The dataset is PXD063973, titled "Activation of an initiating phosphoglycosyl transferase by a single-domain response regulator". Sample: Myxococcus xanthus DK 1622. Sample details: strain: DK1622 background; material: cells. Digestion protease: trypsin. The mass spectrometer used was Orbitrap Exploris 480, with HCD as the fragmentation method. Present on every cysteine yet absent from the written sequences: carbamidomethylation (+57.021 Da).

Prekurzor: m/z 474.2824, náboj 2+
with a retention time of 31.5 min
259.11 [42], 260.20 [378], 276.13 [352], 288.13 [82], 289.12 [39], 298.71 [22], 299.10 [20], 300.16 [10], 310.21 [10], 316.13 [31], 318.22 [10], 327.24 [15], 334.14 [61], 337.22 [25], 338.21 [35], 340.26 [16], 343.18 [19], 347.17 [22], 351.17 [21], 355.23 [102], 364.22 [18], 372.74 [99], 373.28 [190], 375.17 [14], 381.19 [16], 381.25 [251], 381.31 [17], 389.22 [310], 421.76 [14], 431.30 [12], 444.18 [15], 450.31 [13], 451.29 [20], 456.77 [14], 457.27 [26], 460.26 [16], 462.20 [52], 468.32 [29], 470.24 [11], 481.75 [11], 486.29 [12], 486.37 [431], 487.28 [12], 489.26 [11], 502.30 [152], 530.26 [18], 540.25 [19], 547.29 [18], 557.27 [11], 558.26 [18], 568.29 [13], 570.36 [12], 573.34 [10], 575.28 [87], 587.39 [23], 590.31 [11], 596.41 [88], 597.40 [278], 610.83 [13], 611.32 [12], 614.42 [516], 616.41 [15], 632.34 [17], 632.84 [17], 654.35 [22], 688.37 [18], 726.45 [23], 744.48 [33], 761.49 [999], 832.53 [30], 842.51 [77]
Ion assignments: y2 +LK 260.20 | y3 +I 373.28 | y4 +L 486.37 | y5 +Q 614.42 | y6 +F 761.49 | y6^2 381.25 | y7 +A 832.53 | b3 +DAF 334.14 | b4 +Q 462.20 | b5 +L 575.28 | b6 +I 688.37 | y5-17 597.40 | y6-17^2 372.74 | b3-18 316.13 | b4-18 444.18 | b5-18 557.27 | b5-17 558.26 | a5 547.29 | internal FQ 276.13 | internal LIL 340.26 | internal AFQ 347.17 | internal QLI 355.23 | internal FQL 389.22 | internal AFQL 460.26 | internal QLIL 468.32 | internal FQLI 502.30
Proposed peptides:
- DAFQLILK, probability 0.99
Modifications: none
Molecular formula: C45H74N10O12
Calculated monoisotopic mass: 946.5488 Da
Mass error: +1.6 ppm
Explained intensity: 82%
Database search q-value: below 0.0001
Residues the ladder does not order: L7-K8